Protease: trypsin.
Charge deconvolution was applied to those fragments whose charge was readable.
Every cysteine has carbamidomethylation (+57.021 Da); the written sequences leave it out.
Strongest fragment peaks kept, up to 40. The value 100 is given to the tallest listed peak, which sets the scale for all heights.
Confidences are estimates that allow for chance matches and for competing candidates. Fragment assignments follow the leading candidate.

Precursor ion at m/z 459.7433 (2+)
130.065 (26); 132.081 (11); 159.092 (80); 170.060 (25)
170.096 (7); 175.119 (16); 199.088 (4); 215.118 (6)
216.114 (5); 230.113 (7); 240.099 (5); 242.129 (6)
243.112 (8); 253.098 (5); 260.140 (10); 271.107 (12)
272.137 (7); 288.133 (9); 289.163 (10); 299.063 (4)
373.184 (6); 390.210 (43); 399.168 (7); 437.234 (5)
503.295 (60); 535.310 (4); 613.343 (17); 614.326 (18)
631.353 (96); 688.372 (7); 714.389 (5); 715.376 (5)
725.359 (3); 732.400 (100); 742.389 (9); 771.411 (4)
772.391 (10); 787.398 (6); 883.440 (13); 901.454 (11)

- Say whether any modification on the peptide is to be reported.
  Modifications to report: none.

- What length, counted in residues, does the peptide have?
  It has 7 residues.

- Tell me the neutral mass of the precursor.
  917.472 Da = 2 × (m/z − 1.00728).

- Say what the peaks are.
  175.119 y1 | 289.163 y2 | 390.210 y3 | 503.295 y4 | 631.353 y5 | 732.400 y6 | 288.133 b2 | 272.137 y2-NH3 | 373.184 y3-NH3 | 613.343 y5-H2O | 614.326 y5-NH3 | 714.389 y6-H2O | 715.376 y6-NH3 | 399.168 b3-NH3 | 260.140 a2 | 230.113 internal TQ | 159.092 Imm-W

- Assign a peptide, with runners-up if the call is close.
  WTQLTNR
Estimated confidence: high
Lower-ranked matches: -

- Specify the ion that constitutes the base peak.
  m/z 732.400 is assigned as y6, that is, the last 6 residues (TQLTNR), charge 1+.

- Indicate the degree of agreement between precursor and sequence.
  Calculated m/z 459.7432 implies an error of +0.1 ppm.